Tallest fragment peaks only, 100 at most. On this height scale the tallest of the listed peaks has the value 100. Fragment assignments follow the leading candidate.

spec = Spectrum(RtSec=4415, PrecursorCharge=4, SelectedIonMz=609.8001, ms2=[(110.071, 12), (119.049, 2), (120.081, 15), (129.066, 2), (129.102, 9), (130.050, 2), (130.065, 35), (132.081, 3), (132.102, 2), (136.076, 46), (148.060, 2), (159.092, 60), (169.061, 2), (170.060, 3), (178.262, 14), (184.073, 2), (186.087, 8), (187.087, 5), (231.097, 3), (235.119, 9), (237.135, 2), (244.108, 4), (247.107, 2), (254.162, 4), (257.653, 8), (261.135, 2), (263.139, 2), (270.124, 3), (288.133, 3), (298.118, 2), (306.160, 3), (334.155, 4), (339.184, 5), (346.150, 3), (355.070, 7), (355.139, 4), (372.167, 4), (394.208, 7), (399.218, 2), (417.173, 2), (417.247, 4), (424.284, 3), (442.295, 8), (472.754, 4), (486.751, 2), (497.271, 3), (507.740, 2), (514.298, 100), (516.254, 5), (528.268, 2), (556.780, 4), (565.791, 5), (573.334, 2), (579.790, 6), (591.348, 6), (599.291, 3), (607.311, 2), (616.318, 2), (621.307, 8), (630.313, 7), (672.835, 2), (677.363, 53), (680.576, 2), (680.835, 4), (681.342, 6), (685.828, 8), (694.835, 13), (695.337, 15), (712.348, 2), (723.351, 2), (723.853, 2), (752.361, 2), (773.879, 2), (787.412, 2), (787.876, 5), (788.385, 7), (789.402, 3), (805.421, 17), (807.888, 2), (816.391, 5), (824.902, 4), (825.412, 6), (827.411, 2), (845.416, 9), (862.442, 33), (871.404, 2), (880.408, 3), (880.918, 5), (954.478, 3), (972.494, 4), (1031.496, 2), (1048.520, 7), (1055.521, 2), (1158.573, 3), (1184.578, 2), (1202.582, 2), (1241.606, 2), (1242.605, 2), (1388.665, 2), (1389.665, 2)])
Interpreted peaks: y_4 = 514.298, imm. W = 159.092, y_5 = 677.363, imm. Y = 136.076, y_7 = 862.442, y_6 = 805.421, imm. F = 120.081, b_11^2 iso1 = 695.337, b_11^2 = 694.835, imm. H = 110.071, b_2 = 235.119, y_7-NH3 = 845.416, y_4^2 = 257.653, int(GQ) = 186.087, b_10-H2O^2 = 621.307, b_11-H2O^2 = 685.828, y_8 = 1048.520, b_10^2 = 630.313, b_12^2 iso1 = 788.385, y_6-H2O^2 = 394.208, b_9^2 = 579.790, y_8-NH3^2 = 516.254, b_12^2 = 787.876, y_5^2 = 339.184, b_13^2 = 816.391, int(WG) = 244.108, y_3 = 417.247, int(PR) = 254.162, b_8 = 972.494, int(FW) = 334.155, int(WGQ) = 372.167, b_3-H2O = 346.150, y_4-NH3 = 497.271, b_9 = 1158.573, int(TE) = 231.097, b_8-H2O = 954.478, int(FW-CO) = 306.160, b_14^2 = 880.408, int(WT) = 288.133, int(WT-H2O) = 270.124, y_1 = 148.060, b_14-H2O^2 = 871.404, y_1-H2O = 130.050, b_10-NH3 = 1242.605, b_11 iso1 = 1389.665, b_10-H2O = 1241.606, b_8^2 = 486.751, b_11 = 1388.665, y_8-NH3 = 1031.496, y_6-H2O = 787.412, b_6 = 712.348
Potential peptides:
1) HPEKGYLFWTEWGQYPRIE, near certain
Share of listed intensity explained: 73%; Backbone bonds with an ion: 12 of 18; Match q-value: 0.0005; From protein: Prolow-density lipoprotein receptor-related protein 1 (LRP1, Q07954); Stretches of unproven order: H1-P2, E3-Y6, L7-F8, R17-I18

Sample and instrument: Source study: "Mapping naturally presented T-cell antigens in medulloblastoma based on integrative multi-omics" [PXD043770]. Taxon: Homo sapiens. Experimental condition: material: brain tumor tissue; clinical group: medulloblastoma; extract: HLA class II immunoprecipitation (Tü39 and L243). The peptides were not produced by a protease digestion step. The instrument in this experiment was Orbitrap Fusion Lumos; ions were fragmented by HCD.